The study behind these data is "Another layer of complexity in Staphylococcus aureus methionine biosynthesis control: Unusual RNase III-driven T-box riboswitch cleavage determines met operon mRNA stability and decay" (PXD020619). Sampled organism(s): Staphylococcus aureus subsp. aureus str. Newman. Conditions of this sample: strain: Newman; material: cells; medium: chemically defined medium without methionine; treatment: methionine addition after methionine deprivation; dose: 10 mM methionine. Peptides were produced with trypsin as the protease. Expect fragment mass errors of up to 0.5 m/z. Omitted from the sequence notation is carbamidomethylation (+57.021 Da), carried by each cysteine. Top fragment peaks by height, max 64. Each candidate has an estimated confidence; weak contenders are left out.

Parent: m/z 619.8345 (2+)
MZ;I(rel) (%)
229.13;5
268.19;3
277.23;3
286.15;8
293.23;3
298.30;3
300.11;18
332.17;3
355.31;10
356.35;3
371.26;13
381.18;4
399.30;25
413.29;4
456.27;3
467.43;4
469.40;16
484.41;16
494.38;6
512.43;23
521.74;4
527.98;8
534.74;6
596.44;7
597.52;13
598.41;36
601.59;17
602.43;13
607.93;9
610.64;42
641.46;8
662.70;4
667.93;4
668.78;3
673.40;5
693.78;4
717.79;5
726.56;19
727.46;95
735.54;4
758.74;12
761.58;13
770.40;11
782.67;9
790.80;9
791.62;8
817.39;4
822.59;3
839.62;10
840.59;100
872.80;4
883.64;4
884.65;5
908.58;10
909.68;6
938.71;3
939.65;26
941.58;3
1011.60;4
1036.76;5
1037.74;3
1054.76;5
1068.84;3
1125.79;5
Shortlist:
1. LGEVIEENGLR[+10.0083] - near certain, 99%
Modifications: a heavy SILAC label on R11
Calculated monoisotopic mass: 1237.6542 Da
Taxon: Staphylococcus aureus
Annotation: 298.30 -> y2, 355.31 -> y3, 469.40 -> y4, 598.41 -> y5, 727.46 -> y6, 840.59 -> y7, 939.65 -> y8, 1125.79 -> y10, 399.30 -> b4, 512.43 -> b5, 641.46 -> b6, 770.40 -> b7, 884.65 -> b8, 941.58 -> b9, 1054.76 -> b10, 822.59 -> y7-H2O, 494.38 -> b5-H2O, 1036.76 -> b10-H2O, 371.26 -> a4, 484.41 -> a5, 300.11 -> b3 or y5²⁺, 610.64 -> precursor-H2O²⁺, 356.35 -> y3 13C